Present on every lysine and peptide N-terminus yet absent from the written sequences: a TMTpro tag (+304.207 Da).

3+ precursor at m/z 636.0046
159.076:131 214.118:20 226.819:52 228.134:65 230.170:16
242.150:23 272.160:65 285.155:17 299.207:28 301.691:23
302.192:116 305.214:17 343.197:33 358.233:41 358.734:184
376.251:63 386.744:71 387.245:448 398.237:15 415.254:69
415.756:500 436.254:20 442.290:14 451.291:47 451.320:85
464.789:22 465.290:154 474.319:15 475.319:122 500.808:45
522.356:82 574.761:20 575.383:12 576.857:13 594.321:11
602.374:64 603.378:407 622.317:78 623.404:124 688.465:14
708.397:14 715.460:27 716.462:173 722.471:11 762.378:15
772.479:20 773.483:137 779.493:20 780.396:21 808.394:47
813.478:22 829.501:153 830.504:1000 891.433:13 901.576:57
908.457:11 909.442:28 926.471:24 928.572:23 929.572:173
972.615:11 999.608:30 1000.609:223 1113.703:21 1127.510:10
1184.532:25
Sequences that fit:
1. MGEWTW[Dioxidation]GVTAK, tentative, 40%
Fragment ions:
ion	m/z
y1	451.320
y2	522.356
y3	623.404
y4	722.471
y5	779.493
b1	436.254
b3	622.317
b4	808.394
b5	909.442
b6	1127.510
b7	1184.532
b5-18	891.433
a3	594.321
a4	780.396
cleaved tag	305.214

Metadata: The proteins were cleaved with trypsin. The experiment used Orbitrap Fusion Lumos as its mass spectrometer.